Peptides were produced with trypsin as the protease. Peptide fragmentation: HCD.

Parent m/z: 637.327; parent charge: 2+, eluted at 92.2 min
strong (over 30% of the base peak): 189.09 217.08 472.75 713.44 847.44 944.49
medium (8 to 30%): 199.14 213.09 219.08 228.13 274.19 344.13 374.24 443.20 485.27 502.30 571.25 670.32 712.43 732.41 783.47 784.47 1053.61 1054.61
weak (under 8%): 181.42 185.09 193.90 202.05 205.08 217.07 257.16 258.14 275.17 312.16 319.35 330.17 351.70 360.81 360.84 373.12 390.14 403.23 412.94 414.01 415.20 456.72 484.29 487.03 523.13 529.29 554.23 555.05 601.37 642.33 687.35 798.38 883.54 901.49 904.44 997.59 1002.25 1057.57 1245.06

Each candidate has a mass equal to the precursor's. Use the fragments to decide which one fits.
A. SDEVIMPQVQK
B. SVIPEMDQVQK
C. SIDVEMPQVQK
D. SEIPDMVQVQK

D; SEIPDMVQVQK. b and y ions matched to peaks: 3 for A, 3 for B, 3 for C and 12 for D.

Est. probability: 99%
Peak labels:
275.17: y2+
374.24: y3+
502.30: y4+
601.37: y5+
732.41: y6+
847.44: y7+
944.49: y8+
472.75: y8++
1057.57: y9+
529.29: y9++
217.08: b2+
330.17: b3+
257.16: y2-H2O+
258.14: y2-NH3+
484.29: y4-H2O+
485.27: y4-NH3+
312.16: b3-H2O+
189.09: a2+
185.09: int(PD-CO)
213.09: int(PD)
228.13: int(VQ)
344.13: int(PDM)
443.20: int(PDMV)
571.25: int(PDMVQ)
670.32: int(PDMVQV)
Likely co-fragmented peptide: AM[+15.9949]GNVAPLVEVR [z=2] - b2+ 219.08, y2+ 274.19, b4+ 390.14, y3+ 403.23, y6+ 712.43, y7+ 783.47, y10+ 1053.61